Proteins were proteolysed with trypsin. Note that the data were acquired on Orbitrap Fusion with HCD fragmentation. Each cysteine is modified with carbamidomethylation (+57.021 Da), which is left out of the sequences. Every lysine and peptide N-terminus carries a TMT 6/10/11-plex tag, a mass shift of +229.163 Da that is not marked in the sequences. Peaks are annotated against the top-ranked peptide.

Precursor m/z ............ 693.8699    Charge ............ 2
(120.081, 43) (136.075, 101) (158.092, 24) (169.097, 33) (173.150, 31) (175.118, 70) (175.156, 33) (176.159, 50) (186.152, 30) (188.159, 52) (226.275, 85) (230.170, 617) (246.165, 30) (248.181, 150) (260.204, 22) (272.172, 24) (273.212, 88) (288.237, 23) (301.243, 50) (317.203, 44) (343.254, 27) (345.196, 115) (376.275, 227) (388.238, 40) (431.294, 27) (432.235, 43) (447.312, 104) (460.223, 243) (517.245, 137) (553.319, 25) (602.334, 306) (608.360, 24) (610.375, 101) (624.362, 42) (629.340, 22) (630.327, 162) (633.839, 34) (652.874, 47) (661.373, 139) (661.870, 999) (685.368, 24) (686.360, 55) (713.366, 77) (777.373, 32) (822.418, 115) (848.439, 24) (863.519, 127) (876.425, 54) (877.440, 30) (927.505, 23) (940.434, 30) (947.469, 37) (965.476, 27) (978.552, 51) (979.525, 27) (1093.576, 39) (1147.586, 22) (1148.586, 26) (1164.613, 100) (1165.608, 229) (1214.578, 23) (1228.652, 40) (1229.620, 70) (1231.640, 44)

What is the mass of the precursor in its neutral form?
Neutral mass: 1385.725 Da; formula: (m/z − 1.00728) × 2.

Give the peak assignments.
376.275 = y1 +K; 447.312 = y2 +A; 610.375 = y3 +Y; 345.196 = b1 +D; 460.223 = b2 +D; 517.245 = b3 +G; 630.327 = b4 +I; 940.434 = b6 +M(ox)Y; 863.519 = y6-CH4SO; 713.366 = b5-CH4SO; 876.425 = b6-CH4SO; 947.469 = b7-CH4SO; 317.203 = a1; 602.334 = a4; 661.870 = p-CH4SO^2+; 136.075 = imm Y; 230.170 = whole tag

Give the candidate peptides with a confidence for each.
#1 DDGIM(ox)YAK	confident, 99%

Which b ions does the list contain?
b1, b2, b3, b4 and b6.

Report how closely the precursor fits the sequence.
Calculated m/z 693.8706 implies an error of -1.0 ppm.

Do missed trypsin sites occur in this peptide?
No site was missed.

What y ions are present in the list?
y1, y2 and y3.